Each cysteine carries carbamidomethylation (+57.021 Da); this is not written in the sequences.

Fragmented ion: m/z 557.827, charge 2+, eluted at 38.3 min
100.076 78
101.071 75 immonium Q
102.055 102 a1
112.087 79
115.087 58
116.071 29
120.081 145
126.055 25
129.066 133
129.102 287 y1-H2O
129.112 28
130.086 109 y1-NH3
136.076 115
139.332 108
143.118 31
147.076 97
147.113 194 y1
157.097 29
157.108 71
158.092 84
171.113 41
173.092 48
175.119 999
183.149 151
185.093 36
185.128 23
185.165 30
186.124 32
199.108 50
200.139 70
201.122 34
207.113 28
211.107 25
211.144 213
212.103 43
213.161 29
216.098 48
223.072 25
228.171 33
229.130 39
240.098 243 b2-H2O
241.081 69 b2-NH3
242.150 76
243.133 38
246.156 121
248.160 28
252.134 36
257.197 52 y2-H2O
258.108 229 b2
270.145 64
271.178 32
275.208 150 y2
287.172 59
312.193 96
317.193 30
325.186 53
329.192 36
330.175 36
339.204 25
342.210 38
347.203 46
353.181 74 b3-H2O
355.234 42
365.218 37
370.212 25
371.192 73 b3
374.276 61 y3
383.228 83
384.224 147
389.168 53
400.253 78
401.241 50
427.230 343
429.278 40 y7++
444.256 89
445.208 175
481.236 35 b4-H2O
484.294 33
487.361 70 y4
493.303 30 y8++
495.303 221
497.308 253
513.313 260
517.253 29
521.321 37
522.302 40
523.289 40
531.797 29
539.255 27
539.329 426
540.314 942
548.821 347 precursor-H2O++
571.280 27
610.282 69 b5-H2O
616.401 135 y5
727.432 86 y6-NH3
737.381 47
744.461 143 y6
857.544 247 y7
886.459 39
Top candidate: EQLQELVKK (firm, 99%)
Molecular formula: C49H87N13O16
Matched intensity: 28%
Protein's organism: Marchantia polymorpha

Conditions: Species sampled: Marchantia polymorpha. Sample details: run type: fraction series; material: thallus with rhizoids; pooled conditions: Tak-1, Tak-2, Mpfer-1, Mpmri-1; extract: strong cation exchange fractionation; fraction: SCX fraction 6. The digest was prepared with trypsin. Precursors were fragmented using HCD; instrument: Q Exactive Plus.